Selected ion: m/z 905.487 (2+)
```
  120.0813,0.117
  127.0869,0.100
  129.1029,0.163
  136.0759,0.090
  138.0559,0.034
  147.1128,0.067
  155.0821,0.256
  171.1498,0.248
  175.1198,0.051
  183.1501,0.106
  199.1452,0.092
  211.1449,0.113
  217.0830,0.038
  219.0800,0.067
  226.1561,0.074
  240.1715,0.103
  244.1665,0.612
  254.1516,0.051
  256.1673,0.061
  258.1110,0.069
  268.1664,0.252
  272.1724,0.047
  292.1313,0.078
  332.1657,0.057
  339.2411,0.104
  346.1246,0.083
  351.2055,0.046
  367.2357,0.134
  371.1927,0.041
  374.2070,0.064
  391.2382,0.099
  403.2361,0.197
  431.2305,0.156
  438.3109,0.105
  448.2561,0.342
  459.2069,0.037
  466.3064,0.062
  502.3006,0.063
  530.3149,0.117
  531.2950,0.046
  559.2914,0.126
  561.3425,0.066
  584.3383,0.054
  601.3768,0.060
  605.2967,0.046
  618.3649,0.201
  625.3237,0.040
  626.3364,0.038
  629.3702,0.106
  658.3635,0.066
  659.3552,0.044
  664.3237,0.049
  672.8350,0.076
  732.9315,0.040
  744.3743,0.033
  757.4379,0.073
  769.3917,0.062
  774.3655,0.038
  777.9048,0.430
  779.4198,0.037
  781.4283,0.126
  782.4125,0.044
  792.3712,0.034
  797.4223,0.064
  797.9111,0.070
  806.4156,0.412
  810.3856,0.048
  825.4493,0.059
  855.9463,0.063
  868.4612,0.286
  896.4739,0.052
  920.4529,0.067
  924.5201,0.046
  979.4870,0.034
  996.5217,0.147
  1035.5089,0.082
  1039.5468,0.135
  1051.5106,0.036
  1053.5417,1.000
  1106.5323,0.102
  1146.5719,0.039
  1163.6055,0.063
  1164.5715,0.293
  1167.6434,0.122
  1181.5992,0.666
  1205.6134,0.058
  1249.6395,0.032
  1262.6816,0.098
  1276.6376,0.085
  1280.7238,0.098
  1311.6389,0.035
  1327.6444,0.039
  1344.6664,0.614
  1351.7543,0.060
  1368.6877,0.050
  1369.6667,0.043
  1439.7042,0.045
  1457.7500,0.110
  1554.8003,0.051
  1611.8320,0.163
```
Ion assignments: {"imm F": 120.08, "int GP-CO": 127.09, "y1-H2O": 129.10, "imm Y": 136.08, "y1": 147.11, "int GP": 155.08, "a2": 171.15, "int PL-CO": 183.15, "b2": 199.15, "int PL": 211.14, "y2-H2O": 226.16, "y2": 244.17, "int VGP": 254.15, "b3": 256.17, "int GPL": 268.17, "int YQ": 292.13, "int VGPL": 367.24, "y3-NH3": 374.21, "y3": 391.24, "y4-NH3": 431.23, "a5": 438.31, "y4": 448.26, "b5": 466.31, "int PLYQG": 559.29, "y5": 561.34, "a6": 601.38, "y6": 618.36, "b6": 629.37, "y12-NH3 2+": 664.32, "y12 2+": 672.84, "y14-NH3 2+": 769.39, "y14 2+": 777.90, "y7": 781.43, "b8-NH3": 797.42, "y15-NH3 2+": 797.91, "y15 2+": 806.42, "y16 2+": 855.95, "y8": 868.46, "parent-H2O 2+": 896.47, "y9-NH3": 979.49, "y9": 996.52, "y10": 1053.54, "y11-NH3": 1164.57, "y11": 1181.60, "b12": 1249.64, "y12-NH3": 1327.64, "y12": 1344.67, "y13": 1457.75, "y14": 1554.80, "y15": 1611.83}
Likeliest peptide: VVGPLYQGQSYGIGFPK 0.99
Modifications: none; Chemical formula: C86H128N20O23; Monoisotopic mass: 1808.9461 Da; Cleavages seen: 16 of 16; Protein match: Glutamine ABC transporter, periplasmic glutamine-binding protein (glnH, Q72FV6); Residues: 197-213; Species: Nitratidesulfovibrio vulgaris; Observed mass: 1808.959 Da
Looks chimeric with: DAALYAVADGTQLASGMR/2 at m/z 905.45, with y1 175.12, b3 258.11, b4 371.19, b6 605.30, y11 1106.53, y13 1276.64, y14 1439.70

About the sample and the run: The study covers Nitratidesulfovibrio vulgaris str. Hildenborough and Methanococcus maripaludis S2. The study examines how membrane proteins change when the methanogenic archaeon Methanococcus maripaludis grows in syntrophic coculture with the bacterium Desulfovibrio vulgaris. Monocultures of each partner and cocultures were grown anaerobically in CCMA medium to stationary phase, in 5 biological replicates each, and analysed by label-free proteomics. Cleaved with trypsin. Instrument: Orbitrap Exploris 480; fragmentation: HCD.